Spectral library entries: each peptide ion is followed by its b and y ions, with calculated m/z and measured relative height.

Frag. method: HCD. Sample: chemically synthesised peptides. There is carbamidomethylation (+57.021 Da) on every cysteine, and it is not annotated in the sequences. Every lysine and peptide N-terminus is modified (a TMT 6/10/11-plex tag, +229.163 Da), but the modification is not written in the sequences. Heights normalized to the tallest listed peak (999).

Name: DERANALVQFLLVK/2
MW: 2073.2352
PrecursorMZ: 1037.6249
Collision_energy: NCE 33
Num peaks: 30
345.197 80 b(1)
376.276 430 y(1)
474.240 20 b(2)
475.344 190 y(2)
500.275 10 b(7)^2
549.809 20 b(8)^2
588.428 140 y(3)
613.838 110 b(9)^2
630.341 40 b(3)
687.372 160 b(10)^2
701.512 60 y(4)
743.914 190 b(11)^2
800.456 120 b(12)^2
801.009 150 y(12)^2
815.421 30 b(5)
848.581 50 y(5)
849.991 40 b(13)^2
865.530 999 y(13)^2
886.458 10 b(6)
976.639 50 y(6)
999.542 30 b(7)
1075.708 30 y(7)
1098.610 40 b(8)
1188.792 30 y(8)
1226.669 30 b(9)
1259.829 10 y(9)
1486.822 40 b(11)
1599.906 40 b(12)
1698.974 30 b(13)
1730.053 10 y(13)

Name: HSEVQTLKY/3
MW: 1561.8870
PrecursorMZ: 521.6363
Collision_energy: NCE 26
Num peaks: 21
182.081 60 y(1)
292.156 310 b(3)^2
326.715 10 y(3)^2
341.690 320 b(4)^2
367.229 50 b(1)
377.239 20 y(4)^2
405.719 669 b(5)^2
441.268 30 y(5)^2
454.261 30 b(2)
456.243 360 b(6)^2
512.785 40 b(7)^2
539.339 999 y(2)
583.304 599 b(3)
652.423 519 y(3)
682.372 739 b(4)
691.414 60 b(8)^2
753.471 839 y(4)
810.431 190 b(5)
881.529 210 y(5)
911.478 80 b(6)
980.598 20 y(6)

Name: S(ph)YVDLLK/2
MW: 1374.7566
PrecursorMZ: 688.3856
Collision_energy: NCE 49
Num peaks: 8
376.276 999 y(1)
397.169 170 b(1)
489.360 430 y(2)
602.444 400 y(3)
717.471 160 y(4)
774.327 40 b(4)
816.539 60 y(5)
979.603 20 y(6)

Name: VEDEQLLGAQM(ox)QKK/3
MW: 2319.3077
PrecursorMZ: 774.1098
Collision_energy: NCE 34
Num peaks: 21
329.239 599 b(1)
367.270 133 y(2)^2
376.276 666 y(1)
431.300 266 y(3)^2
458.281 400 b(2)
504.817 133 y(4)^2
568.847 133 y(5)^2
573.308 999 b(3)
604.365 67 y(6)^2
632.876 266 y(7)^2
689.418 133 y(8)^2
702.351 400 b(4)
733.534 133 y(2)
745.960 67 y(9)^2
830.409 599 b(5)
861.592 133 y(3)
874.511 133 y(11)^2
943.493 466 b(6)
1056.578 266 b(7)
1113.599 133 b(8)
1184.636 67 b(9)

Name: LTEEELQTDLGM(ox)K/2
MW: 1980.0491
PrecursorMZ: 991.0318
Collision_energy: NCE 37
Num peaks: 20
343.254 659 b(1)
376.276 519 y(1)
444.302 340 b(2)
523.311 30 y(2)
573.345 460 b(3)
580.333 90 y(3)
693.417 140 y(4)
702.387 549 b(4)
808.444 40 y(5)
831.430 999 b(5)
909.491 50 y(6)
944.514 500 b(6)
1037.550 30 y(7)
1072.572 360 b(7)
1150.634 20 y(8)
1173.620 100 b(8)
1279.677 10 y(9)
1288.647 500 b(9)
1401.731 100 b(10)
1458.753 90 b(11)

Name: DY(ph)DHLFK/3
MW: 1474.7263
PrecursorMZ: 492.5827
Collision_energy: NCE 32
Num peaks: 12
345.197 30 b(1)
376.276 300 y(1)
387.247 60 y(4)^2
420.660 999 b(4)^2
477.202 150 b(5)^2
523.344 979 y(2)
550.736 30 b(6)^2
566.276 20 y(6)^2
588.227 10 b(2)
636.428 250 y(3)
703.254 170 b(3)
840.313 130 b(4)

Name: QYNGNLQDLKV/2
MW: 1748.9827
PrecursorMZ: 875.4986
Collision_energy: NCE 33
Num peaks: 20
358.229 699 b(1)
475.344 330 y(2)
521.292 290 b(2)
558.335 50 y(8)^2
588.428 999 y(3)
635.335 250 b(3)
692.357 90 b(4)
703.455 220 y(4)
806.399 220 b(5)
816.959 769 b(10)^2
831.514 210 y(5)
919.484 150 b(6)
944.598 110 y(6)
1047.542 120 b(7)
1058.641 40 y(7)
1115.662 150 y(8)
1162.569 589 b(8)
1229.705 160 y(9)
1275.653 130 b(9)
1392.768 230 y(10)

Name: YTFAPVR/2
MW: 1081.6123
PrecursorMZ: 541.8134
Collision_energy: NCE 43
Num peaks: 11
175.119 999 y(1)
274.187 20 y(2)
371.240 140 y(3)
393.234 190 b(1)
442.277 80 y(4)
494.281 280 b(2)
589.346 60 y(5)
641.350 340 b(3)
690.393 100 y(6)
712.387 380 b(4)
809.440 20 b(5)